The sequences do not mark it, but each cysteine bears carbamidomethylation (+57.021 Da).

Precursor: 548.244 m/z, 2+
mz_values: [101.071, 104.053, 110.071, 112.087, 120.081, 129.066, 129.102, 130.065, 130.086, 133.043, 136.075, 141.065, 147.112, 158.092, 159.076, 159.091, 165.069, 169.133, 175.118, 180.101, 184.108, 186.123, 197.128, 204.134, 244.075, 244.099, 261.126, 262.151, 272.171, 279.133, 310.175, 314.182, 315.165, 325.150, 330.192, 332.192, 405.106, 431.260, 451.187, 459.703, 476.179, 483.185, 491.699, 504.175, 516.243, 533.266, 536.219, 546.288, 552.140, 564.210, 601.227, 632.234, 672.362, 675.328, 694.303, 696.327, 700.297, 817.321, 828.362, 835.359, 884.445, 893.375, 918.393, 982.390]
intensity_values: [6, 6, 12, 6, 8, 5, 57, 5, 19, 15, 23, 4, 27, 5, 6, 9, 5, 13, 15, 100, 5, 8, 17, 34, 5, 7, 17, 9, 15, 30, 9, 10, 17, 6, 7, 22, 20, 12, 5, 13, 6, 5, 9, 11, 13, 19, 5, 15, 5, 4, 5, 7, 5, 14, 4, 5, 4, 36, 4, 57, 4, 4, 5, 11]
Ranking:
1. LM[Oxidation]CEDVQGK - 0.99
Mods: oxidation on M2
Bond coverage: 8 of 8
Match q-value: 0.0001
Protein match: Small ribosomal subunit protein eS1 (LOC116287354, A0A6P8H362)
Precursor neutral mass: 1094.473 Da
Annotation: 147.112 = y1 | 204.134 = y2 | 332.192 = y3 | 431.260 = y4 | 546.288 = y5 | 675.328 = y6 | 835.359 = y7 | 982.390 = y8 | 491.699 = y8++ | 261.126 = b2 | 129.102 = y1-H2O | 130.086 = y1-NH3 | 186.123 = y2-H2O | 314.182 = y3-H2O | 315.165 = y3-NH3 | 918.393 = y8-CH4SO | 459.703 = y8-CH4SO++ | 483.185 = y8-NH3++ | 197.128 = b2-CH4SO | 601.227 = b5-CH4SO | 700.297 = b6-CH4SO | 516.243 = precursor-CH4SO++ | 405.106 = CED internal | 504.175 = CEDV internal | 552.140 = M[Oxidation]CED internal | 101.071 = imm Q | 104.053 = imm M | 133.043 = imm C(cam)

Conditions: The specimen is from Actinia fragacea. Recorded for this sample: material: nematocysts; extract: SDT buffer protein extract, trypsin digest. Enzymatic digestion was performed using trypsin. MS instrument: Q Exactive HF.